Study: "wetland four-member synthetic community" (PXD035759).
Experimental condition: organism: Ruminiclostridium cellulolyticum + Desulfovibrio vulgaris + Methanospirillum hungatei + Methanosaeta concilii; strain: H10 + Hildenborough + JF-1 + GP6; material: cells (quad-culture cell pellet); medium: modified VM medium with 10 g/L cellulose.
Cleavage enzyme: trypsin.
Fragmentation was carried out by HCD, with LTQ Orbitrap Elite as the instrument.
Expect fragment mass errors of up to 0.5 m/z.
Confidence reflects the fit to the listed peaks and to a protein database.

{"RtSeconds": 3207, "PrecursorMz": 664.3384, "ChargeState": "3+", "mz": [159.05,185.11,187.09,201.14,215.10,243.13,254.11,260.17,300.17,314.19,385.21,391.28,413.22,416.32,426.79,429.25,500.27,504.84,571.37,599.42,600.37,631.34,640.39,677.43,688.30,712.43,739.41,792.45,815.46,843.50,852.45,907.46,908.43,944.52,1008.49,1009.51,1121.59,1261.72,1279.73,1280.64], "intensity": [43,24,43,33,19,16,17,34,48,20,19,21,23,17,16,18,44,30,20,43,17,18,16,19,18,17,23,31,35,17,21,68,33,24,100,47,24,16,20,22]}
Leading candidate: DAIEAVISALTDDNM(+15.99)GVIK, 0.99
PTMs: oxidation on M15
Precursor mass error: +0.2 ppm
Explained intensity: 71%
Backbone bonds with an ion: 13 of 18
Protein's organism: Ruminiclostridium cellulolyticum
Observed mass: 1989.993 Da
Peaks accounted for: 1008.49 -> y9 | 907.46 -> y8 | 300.17 -> b3 | 1009.51 -> y9 iso1 | 500.27 -> b5 | 159.05 -> a2 | 599.42 -> b6 | 187.09 -> b2 | 260.17 -> y2 | 908.43 -> y8 iso1 | 792.45 -> y7 | 504.84 -> y9++ | 1121.59 -> y10 | 852.45 -> b9-H2O | 571.37 -> a6 | 1279.73 -> y12 | 215.10 -> b4++ | 677.43 -> y6 | 631.34 -> y12-H2O++ | 429.25 -> b4 | 416.32 -> y4 | 712.43 -> b7 | 640.39 -> y12++ | 426.79 -> b9-H2O++ | 243.13 -> y2-NH3